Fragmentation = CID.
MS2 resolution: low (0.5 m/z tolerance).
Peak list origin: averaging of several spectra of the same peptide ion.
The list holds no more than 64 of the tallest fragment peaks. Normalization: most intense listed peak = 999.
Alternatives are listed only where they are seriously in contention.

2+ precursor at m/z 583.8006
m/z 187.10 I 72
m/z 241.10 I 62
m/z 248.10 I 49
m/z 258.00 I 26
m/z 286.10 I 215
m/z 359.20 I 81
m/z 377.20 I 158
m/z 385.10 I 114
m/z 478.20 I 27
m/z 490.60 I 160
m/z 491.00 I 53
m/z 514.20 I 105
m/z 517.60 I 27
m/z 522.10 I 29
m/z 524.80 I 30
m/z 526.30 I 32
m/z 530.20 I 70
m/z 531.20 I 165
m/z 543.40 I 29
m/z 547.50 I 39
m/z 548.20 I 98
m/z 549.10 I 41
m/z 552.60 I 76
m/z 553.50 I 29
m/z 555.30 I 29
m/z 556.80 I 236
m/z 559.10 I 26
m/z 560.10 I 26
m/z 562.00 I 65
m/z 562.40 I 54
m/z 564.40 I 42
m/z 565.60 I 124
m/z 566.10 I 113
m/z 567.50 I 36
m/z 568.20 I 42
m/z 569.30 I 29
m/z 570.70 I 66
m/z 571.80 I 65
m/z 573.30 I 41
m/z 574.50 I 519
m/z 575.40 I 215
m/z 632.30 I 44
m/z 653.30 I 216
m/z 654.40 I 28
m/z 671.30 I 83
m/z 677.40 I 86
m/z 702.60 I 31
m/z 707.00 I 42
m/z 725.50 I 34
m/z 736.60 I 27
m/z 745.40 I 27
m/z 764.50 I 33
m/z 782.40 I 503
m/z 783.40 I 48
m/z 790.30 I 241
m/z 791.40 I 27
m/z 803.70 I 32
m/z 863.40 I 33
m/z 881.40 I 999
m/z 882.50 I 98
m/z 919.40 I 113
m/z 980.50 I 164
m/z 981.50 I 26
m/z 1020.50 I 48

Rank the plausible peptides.
DAVVEYLETK
Assignment confidence: 99%

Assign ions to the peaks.
b2 at 187.10, y2 at 248.10, b3 at 286.10, y3-H2O at 359.20, y3 at 377.20, b4 at 385.10, y8(2+) at 490.60, b5 at 514.20, y9(2+) at 526.30, p-H2O(2+) at 574.50, y5 at 653.30, y5 isotope at 654.40, b6 at 677.40, y6 at 782.40, y6 isotope at 783.40, b7 at 790.30, b7 isotope at 791.40, y7-H2O at 863.40, y7 at 881.40, y7 isotope at 882.50, b8 at 919.40, y8 at 980.50, y8 isotope at 981.50, b9 at 1020.50

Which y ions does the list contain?
y2, y3, y5, y6, y7, y8 and y9.